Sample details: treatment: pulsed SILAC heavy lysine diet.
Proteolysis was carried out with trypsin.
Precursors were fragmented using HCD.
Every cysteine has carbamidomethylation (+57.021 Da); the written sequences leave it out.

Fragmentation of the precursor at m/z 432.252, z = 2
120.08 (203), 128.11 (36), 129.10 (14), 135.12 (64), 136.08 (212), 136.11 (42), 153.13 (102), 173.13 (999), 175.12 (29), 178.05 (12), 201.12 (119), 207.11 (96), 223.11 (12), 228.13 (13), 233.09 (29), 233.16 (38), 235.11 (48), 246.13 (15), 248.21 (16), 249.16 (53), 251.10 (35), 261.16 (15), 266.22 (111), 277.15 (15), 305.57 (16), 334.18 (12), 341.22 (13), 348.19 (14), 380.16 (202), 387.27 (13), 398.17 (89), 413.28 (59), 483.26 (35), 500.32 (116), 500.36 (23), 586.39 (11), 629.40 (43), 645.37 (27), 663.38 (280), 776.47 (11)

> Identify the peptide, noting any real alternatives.
SLYSFIK(+6.02) 0.99

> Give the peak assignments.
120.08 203 immonium F
128.11 36 unknown
129.10 14 unknown
135.12 64 y1-H2O
136.08 212 immonium Y
136.11 42 y1-NH3
153.13 102 y1
173.13 999 a2
175.12 29 unknown
178.05 12 unknown
201.12 119 b2
207.11 96 SF-CO internal
223.11 12 YS-CO internal
228.13 13 unknown
233.09 29 YS-H2O internal
233.16 38 FI-CO internal
235.11 48 SF internal
246.13 15 unknown
248.21 16 y2-H2O
249.16 53 LY-CO internal
251.10 35 YS internal
261.16 15 FI internal
266.22 111 y2
277.15 15 LY internal
305.57 16 unknown
334.18 12 unknown
341.22 13 unknown
348.19 14 SFI internal
380.16 202 YSF-H2O internal
387.27 13 unknown
398.17 89 YSF internal
413.28 59 y3
483.26 35 unknown
500.32 116 y4
500.36 23 unknown
586.39 11 unknown
629.40 43 unknown
645.37 27 y5-H2O
663.38 280 y5
776.47 11 y6

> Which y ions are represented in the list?
y1, y2, y3, y4, y5 and y6.

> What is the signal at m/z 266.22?
mz=266.22; ion=y2; description=the last 2 residues (IK), charge 1+

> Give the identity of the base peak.
The peak at m/z 173.13 is a2: the first 2 residues (SL), charge 1+, minus CO.